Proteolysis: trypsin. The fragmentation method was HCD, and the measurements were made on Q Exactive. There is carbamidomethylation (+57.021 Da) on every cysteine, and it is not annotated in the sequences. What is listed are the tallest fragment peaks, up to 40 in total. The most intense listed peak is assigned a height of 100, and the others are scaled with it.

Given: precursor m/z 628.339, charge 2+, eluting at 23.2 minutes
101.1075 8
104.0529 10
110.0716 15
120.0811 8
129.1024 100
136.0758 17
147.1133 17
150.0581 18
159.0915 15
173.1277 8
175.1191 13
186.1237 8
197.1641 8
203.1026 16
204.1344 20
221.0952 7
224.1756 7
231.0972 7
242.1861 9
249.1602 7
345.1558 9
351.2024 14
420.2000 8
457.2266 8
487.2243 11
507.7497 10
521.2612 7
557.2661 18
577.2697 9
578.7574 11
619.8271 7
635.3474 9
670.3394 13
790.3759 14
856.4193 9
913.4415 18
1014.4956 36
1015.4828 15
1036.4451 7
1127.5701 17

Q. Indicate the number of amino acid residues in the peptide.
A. Residues: 10.

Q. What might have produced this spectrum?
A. KLTGWLHNMR, probability 99%

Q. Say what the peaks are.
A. 101.1075 a1, 104.0529 Imm-M, 110.0716 Imm-H, 159.0915 Imm-W, 175.1191 y1, 224.1756 b2-H2O, 242.1861 b2, 345.1558 int TGW, 420.2000 y3, 457.2266 y7 2+, 507.7497 y8 2+, 557.2661 y4, 619.8271 prec-NH3 2+, 670.3394 y5, 856.4193 y6, 913.4415 y7, 1014.4956 y8, 1127.5701 y9